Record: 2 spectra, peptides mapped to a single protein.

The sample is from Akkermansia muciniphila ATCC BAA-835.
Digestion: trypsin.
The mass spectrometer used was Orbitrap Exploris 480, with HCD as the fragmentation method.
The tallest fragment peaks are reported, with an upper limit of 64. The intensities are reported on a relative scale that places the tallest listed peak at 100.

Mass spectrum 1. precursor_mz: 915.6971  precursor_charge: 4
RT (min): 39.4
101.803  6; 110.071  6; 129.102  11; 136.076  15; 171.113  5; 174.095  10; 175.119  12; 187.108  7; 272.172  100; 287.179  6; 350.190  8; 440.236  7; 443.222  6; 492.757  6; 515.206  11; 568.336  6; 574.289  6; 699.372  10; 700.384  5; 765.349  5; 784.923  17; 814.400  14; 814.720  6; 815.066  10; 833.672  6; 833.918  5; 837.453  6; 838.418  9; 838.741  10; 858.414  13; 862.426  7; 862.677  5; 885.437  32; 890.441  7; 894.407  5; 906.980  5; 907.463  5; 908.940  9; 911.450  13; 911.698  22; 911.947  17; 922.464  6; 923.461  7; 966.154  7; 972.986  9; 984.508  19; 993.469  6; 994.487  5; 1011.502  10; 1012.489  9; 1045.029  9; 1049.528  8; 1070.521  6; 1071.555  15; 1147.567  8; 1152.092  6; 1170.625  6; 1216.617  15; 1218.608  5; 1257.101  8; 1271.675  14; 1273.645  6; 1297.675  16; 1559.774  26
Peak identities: 175.119 (y1) | 440.236 (y3) | 568.336 (y4) | 699.372 (y5) | 350.190 (y5²⁺) | 814.400 (y6) | 885.437 (y7) | 443.222 (y7²⁺) | 984.508 (y8) | 492.757 (y8²⁺) | 1147.567 (y9) | 574.289 (y9²⁺) | 1218.608 (y10) | 908.940 (y16²⁺) | 1011.502 (y26³⁺) | 515.206 (b5) | 765.349 (b7) | 894.407 (b8) | 993.469 (b9) | 858.414 (b15²⁺) | 922.464 (b16²⁺) | 972.986 (b17²⁺) | 814.720 (b22³⁺) | 1257.101 (b23²⁺) | 838.418 (b23³⁺) | 1216.617 (b11-H2O) | 1012.489 (b18-H2O²⁺) | 187.108 (a2) | 911.450 (parent-NH3⁴⁺) | 171.113 (internal-VA) | 110.071 (imm H) | 136.076 (imm Y) | 911.698 (parent-NH3⁴⁺ M+1) | 911.947 (parent-NH3⁴⁺ M+2)
Top hit: DVDNALHEVIQTWGHKTPEEAAAYVADMKQHR 0.99
Likely co-fragmented peptide: FDPTVTVSFHLTVDPR (2+), giving 272.172 (y2) | 994.487 (b9) | 1071.555 (y9) | 1170.625 (y10) | 1271.675 (y11) | 1559.774 (b14)

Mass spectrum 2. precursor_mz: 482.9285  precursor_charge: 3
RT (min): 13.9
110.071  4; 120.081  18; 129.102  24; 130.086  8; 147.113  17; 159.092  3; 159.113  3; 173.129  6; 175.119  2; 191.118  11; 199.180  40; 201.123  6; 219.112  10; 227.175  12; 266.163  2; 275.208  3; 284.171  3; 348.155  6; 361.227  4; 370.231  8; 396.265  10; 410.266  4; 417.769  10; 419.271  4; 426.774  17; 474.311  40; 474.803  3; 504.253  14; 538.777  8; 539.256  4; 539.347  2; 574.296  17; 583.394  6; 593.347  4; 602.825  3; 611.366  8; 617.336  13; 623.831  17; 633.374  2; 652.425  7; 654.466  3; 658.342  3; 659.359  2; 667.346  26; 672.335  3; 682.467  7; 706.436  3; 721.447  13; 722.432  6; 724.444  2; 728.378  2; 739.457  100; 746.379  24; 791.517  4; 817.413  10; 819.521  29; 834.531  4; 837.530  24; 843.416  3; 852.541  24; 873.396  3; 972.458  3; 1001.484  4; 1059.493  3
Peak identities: 147.113 (y1) | 275.208 (y2) | 538.777 (y8²⁺) | 574.296 (y9²⁺) | 623.831 (y10²⁺) | 667.346 (y11²⁺) | 201.123 (b2) | 129.102 (y1-H2O) | 130.086 (y1-NH3) | 658.342 (y11-H2O²⁺) | 173.129 (a2) | 159.092 (imm W)
Top hit: LSVAWSRDQEKK 0.99
Likely co-fragmented peptide: FAELSQNR (2+), giving 175.119 (y1) | 219.112 (b2) | 348.155 (b3) | 504.253 (y4) | 617.336 (y5) | 746.379 (y6) | 817.413 (y7)

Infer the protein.
assimilatory sulfite reductase (NADPH) (Amuc_0631, B2UPJ1).

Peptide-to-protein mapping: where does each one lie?
LSVAWSRDQEKK (291-302), DVDNALHEVIQTWGHKTPEEAAAYVADMKQHR (338-369).

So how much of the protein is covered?
A total of 44 of 376 residues (12%).